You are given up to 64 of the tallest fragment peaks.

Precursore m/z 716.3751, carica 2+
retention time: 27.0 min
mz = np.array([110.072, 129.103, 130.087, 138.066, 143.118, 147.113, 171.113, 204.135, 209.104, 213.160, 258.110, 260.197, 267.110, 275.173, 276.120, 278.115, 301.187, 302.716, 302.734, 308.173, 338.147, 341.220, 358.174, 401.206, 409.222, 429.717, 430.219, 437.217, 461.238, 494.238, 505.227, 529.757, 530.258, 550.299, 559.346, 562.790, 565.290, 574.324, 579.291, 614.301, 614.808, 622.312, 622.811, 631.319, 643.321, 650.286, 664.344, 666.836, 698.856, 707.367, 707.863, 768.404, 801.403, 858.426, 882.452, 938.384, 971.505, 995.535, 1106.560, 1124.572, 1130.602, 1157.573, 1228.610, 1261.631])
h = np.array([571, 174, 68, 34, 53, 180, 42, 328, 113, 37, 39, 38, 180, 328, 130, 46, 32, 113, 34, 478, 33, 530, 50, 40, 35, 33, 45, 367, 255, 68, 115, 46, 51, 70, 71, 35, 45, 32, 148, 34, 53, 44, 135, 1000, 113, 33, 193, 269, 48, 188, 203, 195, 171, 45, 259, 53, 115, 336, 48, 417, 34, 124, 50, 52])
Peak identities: [(110.072, "imm. H"), (129.103, "y(1)-H2O+"), (130.087, "y(1)-NH3+"), (143.118, "a(2)+"), (147.113, "y(1)+"), (171.113, "b(2)+"), (204.135, "y(2)+"), (209.104, "AH internal"), (258.110, "GQ(+0.98)A internal"), (267.110, "HE internal"), (275.173, "y(3)+"), (308.173, "b(3)+"), (338.147, "AHE internal"), (401.206, "b(7)++"), (409.222, "a(4)+"), (429.717, "b(8)++"), (437.217, "b(4)+"), (461.238, "y(5)+"), (494.238, "HEIN internal"), (550.299, "b(5)+"), (562.790, "y(11)++"), (574.324, "y(6)+"), (579.291, "b(11)++"), (614.808, "b(12)++"), (622.312, "y(12)-H2O++"), (622.811, "y(12)-NH3++"), (631.319, "y(12)++"), (643.321, "b(13)++"), (664.344, "b(6)+"), (666.836, "y(13)++"), (707.367, "p-H2O++"), (707.863, "p-NH3++"), (768.404, "y(8)+"), (801.403, "b(7)+"), (858.426, "b(8)+"), (882.452, "y(9)+"), (971.505, "b(9)+"), (995.535, "y(10)+"), (1106.560, "y(11)-H2O+"), (1124.572, "y(11)+"), (1157.573, "b(11)+"), (1228.610, "b(12)+"), (1261.631, "y(12)+")]
Top hit: VAHEINHGIGQ(+0.98)AGK
Conf.: 0.99
Calculated monoisotopic mass: 1430.7266 Da; Mass error: +6.3 ppm; Matched intensity: 83%; Bonds covered: 12 of 13; Source protein: Suprabasin (SBSN, Q6UWP8); Protein positions: 97-110; Protein's organism: Homo sapiens; Residues whose order the peaks leave open: G10-Q11

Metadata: The sample was taken from Homo sapiens. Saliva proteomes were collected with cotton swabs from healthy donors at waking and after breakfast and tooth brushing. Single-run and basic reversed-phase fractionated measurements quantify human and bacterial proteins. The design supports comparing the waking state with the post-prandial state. Experimental condition: material: saliva; clinical group: healthy. The proteins had been digested by trypsin. Fragmentation mode: HCD.